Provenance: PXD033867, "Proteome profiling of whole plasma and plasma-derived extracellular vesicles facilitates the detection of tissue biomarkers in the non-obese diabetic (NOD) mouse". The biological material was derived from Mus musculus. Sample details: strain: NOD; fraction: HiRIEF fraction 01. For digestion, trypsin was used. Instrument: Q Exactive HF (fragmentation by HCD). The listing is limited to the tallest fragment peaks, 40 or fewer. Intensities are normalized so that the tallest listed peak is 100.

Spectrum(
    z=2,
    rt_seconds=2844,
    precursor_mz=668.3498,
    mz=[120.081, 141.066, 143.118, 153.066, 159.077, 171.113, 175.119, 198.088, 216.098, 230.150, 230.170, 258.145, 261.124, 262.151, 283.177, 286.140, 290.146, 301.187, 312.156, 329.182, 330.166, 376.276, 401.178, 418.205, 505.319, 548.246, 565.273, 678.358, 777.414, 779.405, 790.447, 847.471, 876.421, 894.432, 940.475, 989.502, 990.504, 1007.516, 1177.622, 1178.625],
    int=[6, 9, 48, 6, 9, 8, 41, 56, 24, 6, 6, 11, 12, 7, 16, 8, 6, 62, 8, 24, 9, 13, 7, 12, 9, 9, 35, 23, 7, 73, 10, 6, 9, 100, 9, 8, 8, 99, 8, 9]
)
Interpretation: ASGIIDTLFQDR
Assignment confidence: very strong
Could also be: -
Matched intensity: 86% | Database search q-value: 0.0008 | Species: Mus musculus | Observed mass: 1334.685 Da | Order not fixed by the main ion series: A1-S2
Peak labels: y7 (894.432); y8 (1007.516); y6 (779.405); a4 (301.187); b3-H2O (198.088); int(GI-CO) (143.118); y1 (175.119); y4 (565.273); b3 (216.098); b4 (329.182); y5 (678.358); y3 (418.205); int(SGI) (258.145); int(IDT) (330.166); y7-H2O (876.421); b2-H2O (141.066); y4-NH3 (548.246); b2 (159.077); y10 M+1 (1178.625); y8-H2O M+1 (990.504); int(IDT-H2O) (312.156); y10 (1177.622); y8-H2O (989.502); int(GI) (171.113); y3-NH3 (401.178); y2 (290.146); immonium F (120.081)